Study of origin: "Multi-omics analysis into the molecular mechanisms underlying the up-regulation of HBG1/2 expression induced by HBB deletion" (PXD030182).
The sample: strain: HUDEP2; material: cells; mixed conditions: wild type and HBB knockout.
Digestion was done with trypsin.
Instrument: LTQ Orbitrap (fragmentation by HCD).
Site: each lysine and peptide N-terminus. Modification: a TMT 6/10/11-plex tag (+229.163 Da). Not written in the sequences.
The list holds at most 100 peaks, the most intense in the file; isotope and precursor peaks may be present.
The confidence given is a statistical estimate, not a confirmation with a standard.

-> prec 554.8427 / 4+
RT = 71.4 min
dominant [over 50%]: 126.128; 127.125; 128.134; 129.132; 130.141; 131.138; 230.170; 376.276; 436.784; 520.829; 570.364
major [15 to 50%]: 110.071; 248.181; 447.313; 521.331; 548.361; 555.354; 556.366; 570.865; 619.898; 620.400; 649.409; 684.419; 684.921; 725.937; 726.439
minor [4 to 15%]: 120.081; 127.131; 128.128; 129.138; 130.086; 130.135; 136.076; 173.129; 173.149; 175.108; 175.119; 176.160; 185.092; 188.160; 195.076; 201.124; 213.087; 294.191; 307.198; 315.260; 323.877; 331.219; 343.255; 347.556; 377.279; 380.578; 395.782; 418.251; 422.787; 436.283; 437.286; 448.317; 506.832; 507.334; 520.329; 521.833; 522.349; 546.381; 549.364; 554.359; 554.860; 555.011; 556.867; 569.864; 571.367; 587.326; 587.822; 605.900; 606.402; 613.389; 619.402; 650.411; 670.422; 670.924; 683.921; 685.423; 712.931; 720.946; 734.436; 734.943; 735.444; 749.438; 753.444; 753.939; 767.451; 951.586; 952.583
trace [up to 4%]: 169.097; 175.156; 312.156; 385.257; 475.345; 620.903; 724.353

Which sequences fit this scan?
TSPKPAVVETVTTAK, probability 99%

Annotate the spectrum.
376.276  y1
447.313  y2
548.361  y3
649.409  y4
331.219  b1
418.251  b2
436.784  b4++
520.829  b6++
570.364  b7++
619.898  b8++
684.419  b9++
734.943  b10++
952.583  b5-NH3
725.937  b10-H2O++
169.097  PA internal
173.129  TV-CO internal
185.092  SP internal
201.124  TV internal
230.170  tag ion
126.128  reporter
127.125  reporter
127.131  reporter
128.128  reporter
128.134  reporter
129.132  reporter
129.138  reporter
130.135  reporter
130.141  reporter
131.138  reporter
377.279  y1 M+1
437.286  b4++ M+1
448.317  y2 M+1
521.331  b6++ M+1
521.833  b6++ M+2
549.364  y3 M+1
570.865  b7++ M+1
571.367  b7++ M+2
620.400  b8++ M+1
620.903  b8++ M+2
650.411  y4 M+1
684.921  b9++ M+1
685.423  b9++ M+2
726.439  b10-H2O++ M+1
735.444  b10++ M+1

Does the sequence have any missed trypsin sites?
No missed cleavages.

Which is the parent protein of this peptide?
Methionine--tRNA ligase, cytoplasmic (MARS1, P56192), residues 824 to 838.

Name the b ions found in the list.
b1, b2, b4, b6, b7, b8, b9 and b10.

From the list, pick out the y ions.
y1, y2, y3 and y4.